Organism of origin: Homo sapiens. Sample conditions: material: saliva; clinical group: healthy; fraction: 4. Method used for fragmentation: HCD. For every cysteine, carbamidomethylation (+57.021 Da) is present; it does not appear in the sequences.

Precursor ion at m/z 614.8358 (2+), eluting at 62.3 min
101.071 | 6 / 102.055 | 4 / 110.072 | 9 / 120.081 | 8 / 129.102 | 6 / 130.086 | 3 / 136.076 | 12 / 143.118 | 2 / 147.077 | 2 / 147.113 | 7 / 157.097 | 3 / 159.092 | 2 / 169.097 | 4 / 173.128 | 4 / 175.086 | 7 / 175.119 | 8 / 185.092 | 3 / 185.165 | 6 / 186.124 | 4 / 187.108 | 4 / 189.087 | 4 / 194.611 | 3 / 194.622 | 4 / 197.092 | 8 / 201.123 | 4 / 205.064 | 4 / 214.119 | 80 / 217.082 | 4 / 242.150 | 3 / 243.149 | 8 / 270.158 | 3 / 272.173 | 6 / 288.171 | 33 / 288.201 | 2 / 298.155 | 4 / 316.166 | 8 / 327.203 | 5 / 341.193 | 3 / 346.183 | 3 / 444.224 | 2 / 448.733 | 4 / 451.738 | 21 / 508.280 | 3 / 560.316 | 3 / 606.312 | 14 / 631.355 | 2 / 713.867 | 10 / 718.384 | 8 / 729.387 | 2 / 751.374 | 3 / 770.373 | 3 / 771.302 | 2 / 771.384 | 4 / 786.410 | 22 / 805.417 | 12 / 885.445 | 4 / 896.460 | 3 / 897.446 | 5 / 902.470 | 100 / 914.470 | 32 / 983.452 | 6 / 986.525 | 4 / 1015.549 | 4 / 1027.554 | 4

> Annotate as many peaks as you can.
902.470 (y9+), 214.119 (b2+), 451.738 (y9++), 805.417 (y8+), 175.119 (y1+), 718.384 (y7+), 197.092 (b2-NH3+), 327.203 (b3+), 1015.549 (y10+), 186.124 (a2+), 885.445 (y9-NH3+), 157.097 (int PS-CO), 560.316 (y5+), 508.280 (y10++), 346.183 (y3+), 185.092 (int PS), 631.355 (y6+)

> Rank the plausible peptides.
VNIPSSATIGNR, 0.99